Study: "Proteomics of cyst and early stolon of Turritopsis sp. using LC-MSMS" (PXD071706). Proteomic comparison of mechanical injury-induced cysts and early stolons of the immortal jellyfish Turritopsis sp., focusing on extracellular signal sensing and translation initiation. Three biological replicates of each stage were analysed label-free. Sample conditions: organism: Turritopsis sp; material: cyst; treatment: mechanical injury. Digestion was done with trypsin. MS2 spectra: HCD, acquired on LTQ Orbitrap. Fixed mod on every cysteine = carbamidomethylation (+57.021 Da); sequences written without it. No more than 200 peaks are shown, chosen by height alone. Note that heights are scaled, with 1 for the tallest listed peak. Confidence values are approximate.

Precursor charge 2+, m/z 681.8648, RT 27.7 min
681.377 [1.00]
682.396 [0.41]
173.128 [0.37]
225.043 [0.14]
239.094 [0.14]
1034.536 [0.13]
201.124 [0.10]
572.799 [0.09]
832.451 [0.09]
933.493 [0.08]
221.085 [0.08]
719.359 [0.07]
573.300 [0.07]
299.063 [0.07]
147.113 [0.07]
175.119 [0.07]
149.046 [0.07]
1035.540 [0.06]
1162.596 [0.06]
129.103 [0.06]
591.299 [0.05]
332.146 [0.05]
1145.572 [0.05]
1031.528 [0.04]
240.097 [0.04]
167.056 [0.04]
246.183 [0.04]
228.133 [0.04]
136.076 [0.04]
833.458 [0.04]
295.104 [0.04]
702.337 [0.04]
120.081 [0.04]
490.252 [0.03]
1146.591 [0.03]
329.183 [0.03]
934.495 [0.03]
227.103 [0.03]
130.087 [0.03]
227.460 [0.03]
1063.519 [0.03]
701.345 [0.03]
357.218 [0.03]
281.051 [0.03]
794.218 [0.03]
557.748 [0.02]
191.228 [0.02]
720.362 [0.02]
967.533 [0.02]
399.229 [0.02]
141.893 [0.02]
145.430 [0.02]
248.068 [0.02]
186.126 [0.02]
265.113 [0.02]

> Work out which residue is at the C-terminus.
Residue: lysine (K).

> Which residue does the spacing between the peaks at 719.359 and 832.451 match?
The observed gap, 113.092, agrees with the residue mass of leucine or isoleucine (L/I), 113.084.

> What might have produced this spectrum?
TVQTTLQTDEVK
Match confidence: 99%

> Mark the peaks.
129.103 y1-H2O; 130.087 y1-NH3; 147.113 y1; 173.128 a2; 201.124 b2; 228.133 internal VQ; 246.183 y2; 329.183 b3; 357.218 y3-H2O; 490.252 y4; 572.799 y10-H2O^2; 573.300 y10-H2O^2 isotope; 591.299 y5; 701.345 y6-H2O; 702.337 y6-NH3; 719.359 y6; 720.362 y6 isotope; 832.451 y7; 833.458 y7 isotope; 933.493 y8; 934.495 y8 isotope; 1034.536 y9; 1035.540 y9 isotope; 1145.572 y10-NH3; 1162.596 y10

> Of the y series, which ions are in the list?
y1, y2, y4, y5, y6, y7, y8, y9 and y10.

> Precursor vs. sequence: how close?
Calc. m/z 681.8592, error +8.2 ppm.

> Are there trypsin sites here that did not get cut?
No missed cleavages.